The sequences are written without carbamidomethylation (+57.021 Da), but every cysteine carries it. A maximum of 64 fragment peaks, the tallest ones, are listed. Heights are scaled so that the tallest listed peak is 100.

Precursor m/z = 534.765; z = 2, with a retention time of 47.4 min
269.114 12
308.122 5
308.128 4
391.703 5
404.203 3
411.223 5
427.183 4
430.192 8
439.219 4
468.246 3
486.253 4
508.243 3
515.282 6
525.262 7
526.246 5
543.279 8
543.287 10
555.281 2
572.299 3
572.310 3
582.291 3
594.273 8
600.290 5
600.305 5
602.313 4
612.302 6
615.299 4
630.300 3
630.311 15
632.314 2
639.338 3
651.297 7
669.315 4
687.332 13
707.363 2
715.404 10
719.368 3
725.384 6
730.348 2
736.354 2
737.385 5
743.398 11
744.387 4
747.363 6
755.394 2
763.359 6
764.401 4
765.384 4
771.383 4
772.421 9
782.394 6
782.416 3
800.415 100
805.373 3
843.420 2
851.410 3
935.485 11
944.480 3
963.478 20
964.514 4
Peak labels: 269.114 (y2), 439.219 (y4), 526.246 (y5), 639.338 (y6), 430.192 (b4), 543.279 (b5), 630.311 (b6), 743.398 (b7), 800.415 (b8), 963.478 (b9), 308.122 (y3-18), 508.243 (y5-18), 736.354 (y7-18), 525.262 (b5-18), 612.302 (b6-18), 725.384 (b7-18), 391.703 (b8-18^2+), 515.282 (a5), 602.313 (a6), 715.404 (a7), 772.421 (a8), 935.485 (a9), 486.253 (int(KEDL))
Call: GKEDLSLGYS
Match confidence: 0.99
PTMs: none | Molecular formula: C46H73N11O18 | Explained intensity: 63% | Cleavages seen: 6 of 9 | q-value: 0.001 | Protein match: Virion protein (A0A6M4B745) | Precursor neutral mass: 1067.515 Da

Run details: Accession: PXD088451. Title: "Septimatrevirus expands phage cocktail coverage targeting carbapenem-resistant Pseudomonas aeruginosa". Protease: trypsin. Source instrument: timsTOF HT.